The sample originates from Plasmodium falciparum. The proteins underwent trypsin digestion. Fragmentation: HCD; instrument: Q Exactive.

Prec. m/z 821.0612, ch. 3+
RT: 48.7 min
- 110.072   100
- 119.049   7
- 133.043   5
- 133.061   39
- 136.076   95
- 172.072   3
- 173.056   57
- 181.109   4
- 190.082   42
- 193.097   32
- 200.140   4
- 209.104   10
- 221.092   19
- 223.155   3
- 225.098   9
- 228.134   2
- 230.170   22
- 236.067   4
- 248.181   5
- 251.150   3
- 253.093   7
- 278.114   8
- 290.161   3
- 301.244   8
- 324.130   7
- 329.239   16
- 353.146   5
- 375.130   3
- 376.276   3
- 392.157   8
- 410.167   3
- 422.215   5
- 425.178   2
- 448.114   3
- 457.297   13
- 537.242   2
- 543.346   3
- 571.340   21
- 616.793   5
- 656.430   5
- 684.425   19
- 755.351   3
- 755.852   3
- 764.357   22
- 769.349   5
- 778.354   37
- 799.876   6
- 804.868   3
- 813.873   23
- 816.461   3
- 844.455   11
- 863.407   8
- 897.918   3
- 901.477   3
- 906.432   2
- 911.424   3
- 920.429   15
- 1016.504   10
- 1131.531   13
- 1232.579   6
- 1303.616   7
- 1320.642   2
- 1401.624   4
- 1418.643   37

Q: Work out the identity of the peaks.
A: immonium H (110.072), immonium C(cam) (133.043), y1 (133.061), immonium Y (136.076), y2-H2O (172.072), y2-NH3 (173.056), internal HA-CO (181.109), y2 (190.082), internal GY-CO (193.097), internal NL-CO (200.140), internal HA (209.104), internal GY (221.092), internal DH-CO (225.098), internal NL (228.134), intact tag (230.170), internal DH (253.093), internal GYG (278.114), a1 (301.244), internal ADH (324.130), b1 (329.239), y3 (353.146), y4-H2O (392.157), y4 (410.167), internal HAVN (422.215), internal TADH (425.178), internal C(+57.02)GDD (448.114), b2 (457.297), a3 (543.346), b3 (571.340), a4 (656.430), b4 (684.425), b12-H2O++ (769.349), b12++ (778.354), b13-H2O++ (804.868), b13++ (813.873), a5 (816.461), b5 (844.455), b14++ (863.407), b6 (901.477), b15-H2O++ (911.424), b15++ (920.429), b7 (1016.504), b8 (1131.531), b9 (1232.579), b10 (1303.616), b11-NH3 (1401.624), b11 (1418.643)

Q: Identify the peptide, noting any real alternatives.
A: (+229.16)-VQNLC(+57.02)GDDTADHAVNIVGYGN (secure, 99%)

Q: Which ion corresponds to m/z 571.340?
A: mz=571.340; ion=b3; description=the first 3 residues (VQN), charge 1+